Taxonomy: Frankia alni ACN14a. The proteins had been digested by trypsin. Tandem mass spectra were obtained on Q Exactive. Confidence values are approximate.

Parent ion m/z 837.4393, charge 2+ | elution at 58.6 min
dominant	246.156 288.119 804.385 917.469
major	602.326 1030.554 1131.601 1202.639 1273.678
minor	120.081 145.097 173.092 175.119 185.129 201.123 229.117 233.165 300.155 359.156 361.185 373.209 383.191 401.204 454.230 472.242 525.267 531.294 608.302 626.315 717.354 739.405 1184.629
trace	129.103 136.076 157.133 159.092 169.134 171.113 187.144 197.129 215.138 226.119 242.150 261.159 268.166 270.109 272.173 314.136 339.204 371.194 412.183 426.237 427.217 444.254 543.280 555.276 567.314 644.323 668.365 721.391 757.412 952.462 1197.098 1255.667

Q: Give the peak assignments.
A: 175.12 is y1 +R; 246.16 is y2 +A; 361.19 is y3 +D; 531.29 is y5 +GL; 602.33 is y6 +A; 717.35 is y7 +D; 804.39 is y8 +S; 917.47 is y9 +L; 1030.55 is y10 +L; 1131.60 is y11 +T; 1202.64 is y12 +A; 1273.68 is y13 +A; 173.09 is b2 +TA; 288.12 is b3 +D; 401.20 is b4 +L; 472.24 is b5 +A; 543.28 is b6 +A; 644.32 is b7 +T; 757.41 is b8 +L; 1184.63 is y12-H2O; 1255.67 is y13-H2O; 270.11 is b3-H2O; 383.19 is b4-H2O; 454.23 is b5-H2O; 525.27 is b6-H2O; 626.32 is b7-H2O; 739.41 is b8-H2O; 145.10 is a2; 373.21 is a4; 157.13 is int. LA-CO; 171.11 is int. GL; 185.13 is int. LA; 187.14 is int. TL-CO; 197.13 is int. TL-H2O; 201.12 is int. LS; 215.14 is int. TL; 229.12 is int. DL; 242.15 is int. AGL; 300.16 is int. ADL; 371.19 is int. ADLA

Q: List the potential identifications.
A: TADLAATLLSDAGLDAR (99%)